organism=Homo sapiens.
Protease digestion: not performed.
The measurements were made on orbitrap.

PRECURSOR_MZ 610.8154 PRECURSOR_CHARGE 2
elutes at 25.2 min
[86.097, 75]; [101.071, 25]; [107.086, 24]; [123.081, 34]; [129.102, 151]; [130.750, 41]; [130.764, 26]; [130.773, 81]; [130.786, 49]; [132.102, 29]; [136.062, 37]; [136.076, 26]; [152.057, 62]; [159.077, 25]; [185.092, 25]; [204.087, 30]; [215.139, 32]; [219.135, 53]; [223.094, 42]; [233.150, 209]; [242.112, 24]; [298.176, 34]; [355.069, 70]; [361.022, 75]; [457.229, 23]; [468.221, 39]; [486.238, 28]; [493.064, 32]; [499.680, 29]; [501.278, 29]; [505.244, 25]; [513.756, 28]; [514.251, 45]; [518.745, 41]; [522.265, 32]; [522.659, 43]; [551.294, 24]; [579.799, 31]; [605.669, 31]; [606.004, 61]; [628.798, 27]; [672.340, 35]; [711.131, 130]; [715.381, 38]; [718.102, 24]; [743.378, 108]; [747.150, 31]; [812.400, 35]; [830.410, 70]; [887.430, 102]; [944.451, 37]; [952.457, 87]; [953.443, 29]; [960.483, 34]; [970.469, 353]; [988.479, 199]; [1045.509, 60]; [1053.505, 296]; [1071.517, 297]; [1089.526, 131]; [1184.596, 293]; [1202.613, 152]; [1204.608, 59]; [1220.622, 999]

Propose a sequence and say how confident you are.
TRKDGNASGTTL
Assignment confidence: very high, 99%

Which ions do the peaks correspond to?
immonium L/I = 86.097, y1 = 132.102, y2-H2O = 215.139, y2 = 233.150, b4 = 501.278, b6 = 672.340, a7 = 715.381, b7 = 743.378, b8-H2O = 812.400, b8 = 830.410, b9 = 887.430, a10 = 960.483, b10-H2O = 970.469, b10 = 988.479, b11-H2O = 1071.517, b11 = 1089.526, precursor = 1220.622

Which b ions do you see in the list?
b4, b6, b7, b8, b9, b10 and b11.

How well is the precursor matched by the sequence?
Error in ppm: +0.5 (calculated m/z 610.8151).

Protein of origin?
Elongation factor 1-alpha 1 (EEF1A1, P68104), residues 217 to 228; number of other genes with the same peptide: 1.